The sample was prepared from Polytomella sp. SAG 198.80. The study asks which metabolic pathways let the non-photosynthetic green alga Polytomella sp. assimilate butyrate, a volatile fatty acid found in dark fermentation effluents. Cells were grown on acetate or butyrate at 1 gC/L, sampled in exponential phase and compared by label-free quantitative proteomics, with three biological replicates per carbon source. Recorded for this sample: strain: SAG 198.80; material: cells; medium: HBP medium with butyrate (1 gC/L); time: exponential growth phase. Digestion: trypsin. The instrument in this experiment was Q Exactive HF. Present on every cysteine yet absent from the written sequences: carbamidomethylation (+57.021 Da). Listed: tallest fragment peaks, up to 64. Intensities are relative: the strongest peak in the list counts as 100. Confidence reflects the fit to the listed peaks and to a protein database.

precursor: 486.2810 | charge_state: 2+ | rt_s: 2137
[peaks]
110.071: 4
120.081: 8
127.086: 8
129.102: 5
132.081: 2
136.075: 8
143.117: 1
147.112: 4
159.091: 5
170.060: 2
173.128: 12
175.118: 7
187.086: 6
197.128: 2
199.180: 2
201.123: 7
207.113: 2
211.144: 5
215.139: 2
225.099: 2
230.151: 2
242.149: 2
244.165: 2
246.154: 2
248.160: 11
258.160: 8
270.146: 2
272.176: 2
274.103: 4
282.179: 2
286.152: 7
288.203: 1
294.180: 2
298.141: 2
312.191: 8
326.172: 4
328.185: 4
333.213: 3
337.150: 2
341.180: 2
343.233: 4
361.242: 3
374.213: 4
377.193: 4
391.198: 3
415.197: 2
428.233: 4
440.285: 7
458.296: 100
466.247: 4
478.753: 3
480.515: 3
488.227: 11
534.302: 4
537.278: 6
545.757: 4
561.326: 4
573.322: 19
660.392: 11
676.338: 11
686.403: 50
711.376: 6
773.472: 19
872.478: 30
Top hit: VWLDPLTK 99%
Molecular formula: C47H74N10O12 | Monoisotopic mass: 970.5488 Da | Mass error: -1.4 ppm | Bonds covered: 7 of 7 | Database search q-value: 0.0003 | Measured neutral mass: 970.547 Da
Labelled peaks: y1+ (147.112), y2+ (248.160), y3+ (361.242), y4+ (458.296), y5+ (573.322), y6+ (686.403), y7+ (872.478), b2+ (286.152), y1-H2O+ (129.102), y2-H2O+ (230.151), y3-H2O+ (343.233), y4-H2O+ (440.285), y7-NH3++ (428.233), a2+ (258.160), internal LT-H2O (197.128), internal PL (211.144), internal LT (215.139), internal PLT-H2O (294.180), internal PLT (312.191), internal LDP (326.172), internal WLD (415.197), immonium W (159.091)